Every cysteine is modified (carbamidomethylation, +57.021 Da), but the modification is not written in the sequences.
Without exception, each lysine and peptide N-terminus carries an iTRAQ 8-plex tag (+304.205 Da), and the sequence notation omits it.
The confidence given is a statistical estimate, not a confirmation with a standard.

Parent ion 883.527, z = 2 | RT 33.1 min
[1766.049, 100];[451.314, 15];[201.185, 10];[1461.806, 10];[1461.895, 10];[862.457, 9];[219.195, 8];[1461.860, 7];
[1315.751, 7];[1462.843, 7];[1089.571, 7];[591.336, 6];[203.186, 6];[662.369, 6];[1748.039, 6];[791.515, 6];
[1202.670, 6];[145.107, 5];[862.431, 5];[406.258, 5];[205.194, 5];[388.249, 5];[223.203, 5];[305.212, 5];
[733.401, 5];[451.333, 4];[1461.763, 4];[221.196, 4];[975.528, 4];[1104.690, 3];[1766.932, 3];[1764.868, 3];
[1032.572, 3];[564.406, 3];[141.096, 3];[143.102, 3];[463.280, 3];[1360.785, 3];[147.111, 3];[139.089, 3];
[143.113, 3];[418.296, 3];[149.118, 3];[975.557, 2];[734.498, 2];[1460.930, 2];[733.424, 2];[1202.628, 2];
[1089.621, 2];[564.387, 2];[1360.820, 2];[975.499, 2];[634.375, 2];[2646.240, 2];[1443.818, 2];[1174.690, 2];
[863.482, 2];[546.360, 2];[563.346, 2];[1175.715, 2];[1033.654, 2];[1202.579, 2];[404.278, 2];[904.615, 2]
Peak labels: y1 at 451.314, y2 at 564.406, y4 at 734.498, y5 at 791.515, y6 at 904.615, y7 at 1033.654, y8 at 1104.690, y9 at 1175.715, y11 at 1360.820, b1 at 406.258, b2 at 463.280, b3 at 591.336, b4 at 662.369, b5 at 733.424, b6 at 862.457, b7 at 975.528, b8 at 1032.572, b9 at 1089.571, b10 at 1202.670, b11 at 1315.751, a3 at 563.346, parent at 1766.049, intact tag at 305.212
Ranked matches:
#1 TGQAAELGGLLK [99%]
Modifications: only the fixed ones
Elemental formula: C64[13C]14H136N20[15N]2O23
Backbone bonds with an ion: 11 of 11
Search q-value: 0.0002
Source protein: PCI domain-containing protein (PSMD11, A0ABI7XZ17)
Location: 60-71
Protein's organism: Felis catus
Order not shown by the fragments: none

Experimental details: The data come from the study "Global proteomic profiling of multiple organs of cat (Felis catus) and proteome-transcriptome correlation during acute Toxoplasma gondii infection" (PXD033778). Sample origin: Felis catus. Digestion enzyme: trypsin. The spectra were recorded on TripleTOF 5600.